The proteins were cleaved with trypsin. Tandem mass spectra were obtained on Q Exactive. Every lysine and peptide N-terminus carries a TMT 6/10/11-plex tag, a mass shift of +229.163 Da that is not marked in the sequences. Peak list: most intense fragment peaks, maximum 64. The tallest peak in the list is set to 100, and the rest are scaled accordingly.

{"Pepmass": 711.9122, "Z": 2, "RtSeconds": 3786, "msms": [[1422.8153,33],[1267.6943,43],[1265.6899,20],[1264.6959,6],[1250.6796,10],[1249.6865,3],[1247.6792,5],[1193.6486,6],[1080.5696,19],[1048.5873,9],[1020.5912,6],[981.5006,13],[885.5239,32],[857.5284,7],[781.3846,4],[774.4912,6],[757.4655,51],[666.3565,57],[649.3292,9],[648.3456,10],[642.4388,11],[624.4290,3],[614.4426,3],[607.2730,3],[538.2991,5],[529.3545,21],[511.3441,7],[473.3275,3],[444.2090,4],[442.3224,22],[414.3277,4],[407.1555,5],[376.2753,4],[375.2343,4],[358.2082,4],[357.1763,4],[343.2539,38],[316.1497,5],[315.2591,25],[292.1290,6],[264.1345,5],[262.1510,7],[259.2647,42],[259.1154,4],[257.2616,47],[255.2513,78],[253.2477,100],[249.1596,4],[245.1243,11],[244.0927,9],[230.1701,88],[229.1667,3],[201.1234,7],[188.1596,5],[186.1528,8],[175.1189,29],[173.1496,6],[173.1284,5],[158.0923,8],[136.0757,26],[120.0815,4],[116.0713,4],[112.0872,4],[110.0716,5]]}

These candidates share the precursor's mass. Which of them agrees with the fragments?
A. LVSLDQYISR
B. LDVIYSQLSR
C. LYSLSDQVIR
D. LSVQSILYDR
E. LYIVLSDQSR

Option A, LVSLDQYISR. Per candidate, the matched b and y ions number 15 for A, 6 for B, 3 for C, 5 for D and 4 for E.

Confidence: almost certain, 99%
Marked peaks:
m/z 175.1189: y1
m/z 262.1510: y2
m/z 375.2343: y3
m/z 538.2991: y4
m/z 666.3565: y5
m/z 781.3846: y6
m/z 981.5006: y8
m/z 1080.5696: y9
m/z 343.2539: b1
m/z 442.3224: b2
m/z 529.3545: b3
m/z 642.4388: b4
m/z 757.4655: b5
m/z 885.5239: b6
m/z 1048.5873: b7
m/z 158.0923: y1-NH3
m/z 245.1243: y2-NH3
m/z 358.2082: y3-NH3
m/z 648.3456: y5-H2O
m/z 649.3292: y5-NH3
m/z 511.3441: b3-H2O
m/z 624.4290: b4-H2O
m/z 315.2591: a1
m/z 414.3277: a2
m/z 614.4426: a4
m/z 857.5284: a6
m/z 1020.5912: a7
m/z 1422.8153: prec
m/z 173.1284: int(SL-CO)
m/z 201.1234: int(SL)
m/z 244.0927: int(DQ)
m/z 264.1345: int(QY-CO)
m/z 292.1290: int(QY)
m/z 316.1497: int(SLD)
m/z 357.1763: int(LDQ)
m/z 407.1555: int(DQY)
m/z 444.2090: int(SLDQ)
m/z 112.0872: R-NH3 immonium
m/z 136.0757: Y immonium
m/z 230.1701: whole tag